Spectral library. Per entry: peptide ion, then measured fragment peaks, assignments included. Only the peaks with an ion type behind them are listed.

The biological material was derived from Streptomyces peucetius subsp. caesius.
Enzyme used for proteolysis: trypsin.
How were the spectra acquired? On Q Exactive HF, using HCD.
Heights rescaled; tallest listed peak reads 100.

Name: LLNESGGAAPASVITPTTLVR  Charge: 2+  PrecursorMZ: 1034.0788
175.1192 12 y1
199.1812 5 a2
227.1770 4 b2
244.0936 11 int(NE)
341.2157 6 b3
686.4186 18 y6
742.3746 6 b8
787.4674 10 y7
813.4048 5 b9
900.5524 10 y8
1086.6520 9 y10
1254.7454 100 y12
1325.7816 27 y13
1396.8097 9 y14
Confidence: confident

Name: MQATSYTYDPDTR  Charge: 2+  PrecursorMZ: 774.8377
112.0871 3 imm(R-NH3)
136.0762 8 imm(Y)
155.0822 3 int(AT-H2O)
157.1089 3 y1-H2O
158.0932 4 y1-NH3
173.0918 4 int(AT)
175.1192 38 y1
185.0926 5 int(DP-CO)
200.1033 7 int(QA)
213.0879 7 int(DP)
243.0803 17 b2-NH3
260.1064 50 b2
276.1668 100 y2
331.1443 22 b3
414.1792 3 b4-H2O
471.2215 6 y4-NH3
488.2472 89 y4
603.2751 6 y5
766.3394 11 y6
867.3819 21 y7
1030.4432 13 y8
1117.4828 19 y9
1218.5308 20 y10
1289.5651 25 y11
Confidence: confident

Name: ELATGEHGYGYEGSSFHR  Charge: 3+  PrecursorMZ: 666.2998
158.0925 8 y1-NH3
173.0923 10 int(AT)
175.1195 89 y1
195.0885 9 int(HG)
215.1392 100 a2
225.1239 12 b2-H2O
243.1336 21 b2
249.0993 37 int(EH-H2O)
267.1079 6 int(EH)
306.1183 6 int(GEH-H2O)
312.1777 17 y2
324.1298 9 int(GEH)
345.6700 8 y6++
397.2030 6 b4-H2O
401.1898 6 y7-H2O++
459.2459 15 y3
546.2809 25 y4
633.3109 15 y5
690.3305 73 y6
698.8061 17 y12++
720.3375 9 b7-H2O
777.3604 7 b8-H2O
801.3624 7 y7-H2O
819.3762 28 y7
842.3646 16 y15++
877.8762 21 y16++
940.4077 6 b9-H2O
982.4368 7 y8
997.4401 27 b10-H2O
1039.4523 22 y9
1160.4990 7 b11-H2O
1202.5079 16 y10
1259.5490 38 y11
Confidence: confident

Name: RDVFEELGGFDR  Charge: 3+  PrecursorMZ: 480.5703
102.0553 37 imm(E)
112.0868 6 imm(R-NH3)
120.0810 66 imm(F)
143.1179 15 int(LG-CO)
158.0927 11 y1-NH3
171.1126 7 int(LG)
175.1190 62 y1
177.1031 6 b3-H2O++
187.1076 8 int(DV-CO)
215.1017 3 int(DV)
219.1116 11 y3++
228.1354 5 int(LGG)
235.1080 4 int(FD-CO)
255.1089 5 b2-NH3
263.1029 5 int(FD)
272.1349 10 b2
273.1194 10 y2-NH3
290.1465 7 y2
343.2073 8 a3
371.2052 19 b3
420.1941 4 y3-NH3
437.2161 4 y3
490.2754 12 a4
494.2324 19 y4
518.2739 29 b4
534.2322 6 y5-NH3
551.2581 100 y5
619.3185 10 a5
647.3157 47 b5
664.3439 17 y6
776.3586 69 b6
793.3782 9 y7
Confidence: confident

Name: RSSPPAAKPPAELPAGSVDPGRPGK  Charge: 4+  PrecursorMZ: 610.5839
186.1245 13 y2-H2O
187.1069 15 y2-NH3
204.1355 12 y2
226.1189 29 int(PAG)
266.1492 12 int(PPA)
284.1613 13 y3-NH3
301.1844 14 y3
303.1741 16 a3
306.1849 100 y6++
311.1827 22 int(PGR)
331.1700 16 b3
395.1925 24 int(PPAE)
446.7523 12 b9++
508.2755 30 int(PPAEL)
514.3152 25 y5
569.3044 21 y12++
594.3322 13 y6-NH3
595.3203 58 b12++
639.3587 15 a7
651.8615 91 b13++
667.3541 52 b7
726.3891 50 y7
795.4487 59 b8
799.4274 15 b17-NH3++
807.9297 20 b17++
969.5063 23 y10
1040.5541 14 y11
1137.5909 19 y12
Confidence: confident